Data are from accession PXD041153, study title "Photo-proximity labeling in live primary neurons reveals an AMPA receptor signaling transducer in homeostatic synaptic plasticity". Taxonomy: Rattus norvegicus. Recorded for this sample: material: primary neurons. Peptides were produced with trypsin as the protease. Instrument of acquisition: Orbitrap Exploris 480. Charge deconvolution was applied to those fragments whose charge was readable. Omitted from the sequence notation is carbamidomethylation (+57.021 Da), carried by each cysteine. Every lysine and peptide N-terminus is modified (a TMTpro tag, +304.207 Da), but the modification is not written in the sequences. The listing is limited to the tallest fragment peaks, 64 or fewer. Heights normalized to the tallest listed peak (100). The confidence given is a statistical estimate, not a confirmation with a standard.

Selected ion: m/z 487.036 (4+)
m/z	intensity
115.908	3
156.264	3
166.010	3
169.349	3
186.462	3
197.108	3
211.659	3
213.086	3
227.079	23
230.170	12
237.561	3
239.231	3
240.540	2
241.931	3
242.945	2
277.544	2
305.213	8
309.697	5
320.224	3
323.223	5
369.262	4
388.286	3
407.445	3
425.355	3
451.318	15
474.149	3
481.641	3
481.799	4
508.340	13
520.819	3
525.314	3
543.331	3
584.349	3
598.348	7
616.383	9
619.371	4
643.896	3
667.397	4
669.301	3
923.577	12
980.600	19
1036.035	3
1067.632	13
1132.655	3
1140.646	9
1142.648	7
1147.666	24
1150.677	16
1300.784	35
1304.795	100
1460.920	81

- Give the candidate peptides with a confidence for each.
  KGEGSQNQGK - very high

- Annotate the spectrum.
  305.21 = tag ion, 369.26 = b1^2+, 451.32 = y1, 481.80 = b4-18^2+, 508.34 = y2, 525.31 = b5-18^2+, 598.35 = b6^2+, 619.37 = y3-17, 923.58 = b3, 980.60 = b4, 1067.63 = b5

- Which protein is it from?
  Ribosome-binding protein 1 (Rrbp1, F1M853), residues 561 to 570.